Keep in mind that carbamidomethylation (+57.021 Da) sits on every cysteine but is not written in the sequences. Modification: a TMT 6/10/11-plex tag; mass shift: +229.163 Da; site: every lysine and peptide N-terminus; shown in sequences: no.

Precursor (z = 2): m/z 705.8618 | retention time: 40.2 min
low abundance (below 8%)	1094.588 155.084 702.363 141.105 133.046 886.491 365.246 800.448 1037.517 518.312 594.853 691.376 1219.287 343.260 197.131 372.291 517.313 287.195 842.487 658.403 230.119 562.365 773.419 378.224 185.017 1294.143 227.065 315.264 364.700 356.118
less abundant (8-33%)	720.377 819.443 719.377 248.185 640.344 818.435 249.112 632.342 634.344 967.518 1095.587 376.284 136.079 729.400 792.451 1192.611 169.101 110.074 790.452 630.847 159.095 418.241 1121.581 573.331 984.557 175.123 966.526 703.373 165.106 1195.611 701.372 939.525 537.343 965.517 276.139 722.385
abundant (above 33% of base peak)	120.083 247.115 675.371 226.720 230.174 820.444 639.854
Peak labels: 247.115 is y2 | 287.195 is b1 | 418.241 is b2 | 517.313 is b3 | 632.342 is b4 | 719.377 is b5 | 818.435 is b6 | 965.517 is b7 | 701.372 is b5-H2O | 800.448 is b6-H2O | 691.376 is a5 | 790.452 is a6 | 120.083 is imm(F) | 230.174 is tag ion | 702.363 is b5-H2O 13C | 966.526 is b7 13C
Likeliest peptide: GMVDSVFQAPM (prob. 0.99)
Precursor mass error: +14.5 ppm
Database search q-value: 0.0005
Precursor neutral mass: 1409.709 Da
Cleavage: one end was not made by the enzyme
Order not fixed by the main ion series: Q8-A9, P10-M11

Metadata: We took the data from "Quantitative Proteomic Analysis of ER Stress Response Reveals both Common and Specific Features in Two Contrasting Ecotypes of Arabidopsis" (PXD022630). The analysed material came from Arabidopsis thaliana. The sample: material: whole seedlings. enzyme=trypsin. Fragmentation by HCD; spectra measured on Q Exactive.